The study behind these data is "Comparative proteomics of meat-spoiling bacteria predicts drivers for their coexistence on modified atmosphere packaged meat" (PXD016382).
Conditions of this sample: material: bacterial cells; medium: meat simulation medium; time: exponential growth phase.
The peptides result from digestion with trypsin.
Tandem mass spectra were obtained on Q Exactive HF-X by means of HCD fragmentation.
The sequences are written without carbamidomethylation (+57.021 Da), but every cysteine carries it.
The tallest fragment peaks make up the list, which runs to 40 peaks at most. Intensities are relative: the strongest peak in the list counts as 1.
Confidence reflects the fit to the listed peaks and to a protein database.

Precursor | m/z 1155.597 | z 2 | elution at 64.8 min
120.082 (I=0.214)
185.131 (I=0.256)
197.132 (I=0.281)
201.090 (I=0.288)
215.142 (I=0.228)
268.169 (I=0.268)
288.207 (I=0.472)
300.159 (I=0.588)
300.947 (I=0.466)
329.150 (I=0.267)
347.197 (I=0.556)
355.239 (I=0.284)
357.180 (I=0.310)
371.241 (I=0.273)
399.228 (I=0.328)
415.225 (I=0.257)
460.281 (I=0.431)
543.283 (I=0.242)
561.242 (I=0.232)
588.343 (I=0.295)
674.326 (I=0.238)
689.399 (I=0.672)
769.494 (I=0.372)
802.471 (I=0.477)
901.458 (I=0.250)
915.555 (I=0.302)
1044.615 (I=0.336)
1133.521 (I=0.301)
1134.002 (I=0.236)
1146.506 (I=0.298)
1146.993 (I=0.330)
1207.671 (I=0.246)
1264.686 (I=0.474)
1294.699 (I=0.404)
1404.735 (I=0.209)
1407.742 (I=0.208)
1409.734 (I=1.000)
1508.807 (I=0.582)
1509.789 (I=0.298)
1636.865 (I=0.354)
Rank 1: ITAEQMQVDSYEILTQIAEK
Estimated probability: 99%
Close rivals: none found
Formula: C100H164N24O36S | Calculated mass: 2309.1461 Da | Bonds covered: 14 of 19 | Observed mass: 2309.179 Da | Order not shown by the fragments: I1-T2, A3-E4, L14-T15, A18-K20
Fragment matches:
185.131,IA internal
197.132,b2-H2O
201.090,AE internal
215.142,b2
268.169,b3-H2O
329.150,AEQ internal
347.197,y3
415.225,b4
460.281,y4
543.283,b5
588.343,y5
674.326,b6
802.471,y7
901.458,b8
915.555,y8
1044.615,y9
1207.671,y10
1294.699,y11
1409.734,y12
1508.807,y13
1636.865,y14